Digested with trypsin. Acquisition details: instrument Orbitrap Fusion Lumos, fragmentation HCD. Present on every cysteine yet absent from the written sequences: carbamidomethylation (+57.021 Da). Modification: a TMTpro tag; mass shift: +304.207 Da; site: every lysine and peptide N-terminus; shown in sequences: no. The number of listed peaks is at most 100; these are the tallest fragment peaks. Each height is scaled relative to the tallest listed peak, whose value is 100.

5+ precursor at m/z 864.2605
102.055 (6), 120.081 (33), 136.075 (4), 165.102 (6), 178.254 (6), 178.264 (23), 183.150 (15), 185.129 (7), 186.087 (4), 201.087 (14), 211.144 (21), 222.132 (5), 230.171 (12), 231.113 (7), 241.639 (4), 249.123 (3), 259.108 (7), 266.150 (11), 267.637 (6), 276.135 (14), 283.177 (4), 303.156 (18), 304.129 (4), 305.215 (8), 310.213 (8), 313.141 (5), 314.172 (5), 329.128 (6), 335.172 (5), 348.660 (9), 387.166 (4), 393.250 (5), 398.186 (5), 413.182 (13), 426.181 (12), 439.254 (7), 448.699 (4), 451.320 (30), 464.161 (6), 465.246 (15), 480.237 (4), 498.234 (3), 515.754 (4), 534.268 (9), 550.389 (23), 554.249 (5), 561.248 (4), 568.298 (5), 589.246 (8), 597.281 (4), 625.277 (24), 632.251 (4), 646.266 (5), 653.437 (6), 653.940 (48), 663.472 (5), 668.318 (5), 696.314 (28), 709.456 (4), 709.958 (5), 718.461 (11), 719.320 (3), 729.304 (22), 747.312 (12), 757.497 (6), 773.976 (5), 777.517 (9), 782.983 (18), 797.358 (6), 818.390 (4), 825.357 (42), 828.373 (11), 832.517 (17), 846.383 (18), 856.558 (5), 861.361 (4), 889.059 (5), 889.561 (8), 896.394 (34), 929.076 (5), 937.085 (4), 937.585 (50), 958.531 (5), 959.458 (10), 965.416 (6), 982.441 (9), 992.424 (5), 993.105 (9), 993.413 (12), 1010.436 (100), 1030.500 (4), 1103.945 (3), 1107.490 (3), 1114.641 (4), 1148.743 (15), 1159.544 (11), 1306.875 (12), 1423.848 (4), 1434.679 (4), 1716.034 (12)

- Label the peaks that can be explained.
  102.055: immonium E, 120.081: immonium F, 136.075: immonium Y, 183.150: PL-CO internal, 185.129: LA internal, 186.087: AN internal, 201.087: AE internal, 211.144: PL internal, 266.150: PPA internal, 276.135: FQ internal, 305.215: tag ion, 310.213: PLV internal, 314.172: LAE internal, 329.128: PAC internal, 426.181: PPAC internal, 439.254: PLVE internal, 451.320: y(1), 465.246: b(1), 550.389: y(2), 568.298: PLVEE internal, 589.246: PPACY internal, 597.281: a(2), 625.277: b(2), 646.266: PPACYG internal, 653.940: y(6) 2+, 663.472: y(3), 668.318: a(3), 696.314: b(3), 709.456: y(7)-H2O 2+, 709.958: y(7)-H2O 2+ 13C, 718.461: y(7) 2+, 773.976: y(8)-H2O 2+, 777.517: y(4), 782.983: y(8) 2+, 797.358: a(4), 825.357: b(4), 832.517: y(9) 2+, 856.558: PKNLV internal, 889.059: y(10) 2+, 889.561: y(10) 2+ 13C, 896.394: b(5), 929.076: y(11)-NH3 2+, 937.585: y(11) 2+, 982.441: a(6), 992.424: b(6)-H2O, 993.105: y(12)-NH3 2+, 993.413: b(6)-NH3, 1010.436: b(6), 1107.490: b(7), 1306.875: y(6)

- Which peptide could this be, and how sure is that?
  1) CCAEANPPACYGTVLAEFQPLVEEPKNLVK (99%)